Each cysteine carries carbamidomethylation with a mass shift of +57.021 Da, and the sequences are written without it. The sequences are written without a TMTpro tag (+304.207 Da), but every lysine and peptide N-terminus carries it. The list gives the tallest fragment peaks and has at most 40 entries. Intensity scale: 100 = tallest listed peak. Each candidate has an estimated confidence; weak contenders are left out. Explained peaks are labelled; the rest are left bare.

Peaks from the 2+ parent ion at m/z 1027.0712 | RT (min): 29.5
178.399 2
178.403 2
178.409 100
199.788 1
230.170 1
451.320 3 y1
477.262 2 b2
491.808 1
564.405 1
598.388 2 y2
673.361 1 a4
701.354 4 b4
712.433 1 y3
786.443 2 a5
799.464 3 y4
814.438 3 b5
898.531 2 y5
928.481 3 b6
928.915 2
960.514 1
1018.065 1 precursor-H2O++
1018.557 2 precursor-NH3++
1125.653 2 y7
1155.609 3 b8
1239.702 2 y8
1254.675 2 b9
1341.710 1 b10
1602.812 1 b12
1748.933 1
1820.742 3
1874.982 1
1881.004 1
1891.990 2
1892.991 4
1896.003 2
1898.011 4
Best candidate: GDSHLNVQVSNFK
Match confidence: 99%
Modified residues: only the fixed ones; Elemental formula: C78[13C]14H147N21[15N]4O27; Matched intensity: 24%; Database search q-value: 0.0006; From protein: Protein LYRIC (MTDH, Q86UE4); Protein positions: 249-261

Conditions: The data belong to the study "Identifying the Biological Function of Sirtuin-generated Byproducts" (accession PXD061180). Sample origin: Homo sapiens. Recorded for this sample: strain: HCT116; material: cell lysate; extract: soluble fraction after 48-58 °C heat gradient; multiplexed treatments: water control, O-acetyl-ADP-ribose, ADP-ribose, nicotinamide, NAD, AMP (1 mM each). Proteolysis was carried out with trypsin. Instrument = Orbitrap Fusion Lumos; fragmentation = HCD.